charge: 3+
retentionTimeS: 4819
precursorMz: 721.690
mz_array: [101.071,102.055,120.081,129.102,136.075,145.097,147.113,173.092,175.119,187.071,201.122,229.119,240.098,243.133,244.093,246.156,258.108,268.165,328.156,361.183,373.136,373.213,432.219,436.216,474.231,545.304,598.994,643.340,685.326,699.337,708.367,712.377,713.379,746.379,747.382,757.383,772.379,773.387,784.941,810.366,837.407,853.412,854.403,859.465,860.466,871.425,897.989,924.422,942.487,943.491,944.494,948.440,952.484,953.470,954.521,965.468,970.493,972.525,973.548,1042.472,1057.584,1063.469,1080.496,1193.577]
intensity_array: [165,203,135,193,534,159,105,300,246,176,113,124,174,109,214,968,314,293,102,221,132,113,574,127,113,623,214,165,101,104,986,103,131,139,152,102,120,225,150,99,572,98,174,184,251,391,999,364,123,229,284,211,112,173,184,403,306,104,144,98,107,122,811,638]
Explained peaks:
- 708.367: y6
- 246.156: y2
- 1080.496: y9
- 1193.577: y10
- 545.304: y5
- 432.219: y4
- 837.407: y7
- 136.075: Y immonium
- 965.468: y8
- 871.425: b9
- 258.108: int. QE
- 970.493: b10
- 173.092: b2
- 268.165: b3-H2O
- 175.119: y1
- 361.183: y3
- 244.093: int. DQ
- 948.440: y8-NH3
- 102.055: E immonium
- 187.071: int. AD
- 240.098: int. QE-H2O
- 854.403: b9-NH3
- 953.470: b10-NH3
- 643.340: b7
- 101.071: Q immonium
- 145.097: a2
- 373.136: int. DQE
- 229.119: int. LD
- 1063.469: y9-NH3
- 201.122: int. LS
- 474.231: y8-H2O++
- 952.484: b10-H2O
- 757.383: b8
- 853.412: b9-H2O
Proposed peptide: ATLSGNVNNVLDQEYIADAR
Conf.: 99%
Alternatives: none
Intensity explained: 67%
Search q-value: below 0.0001
Observed mass: 2162.048 Da

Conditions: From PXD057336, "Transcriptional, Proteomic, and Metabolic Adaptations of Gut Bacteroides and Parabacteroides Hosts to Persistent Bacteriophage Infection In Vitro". The proteins had been digested by trypsin. Which instrument and fragmentation? Orbitrap Exploris 480 and HCD.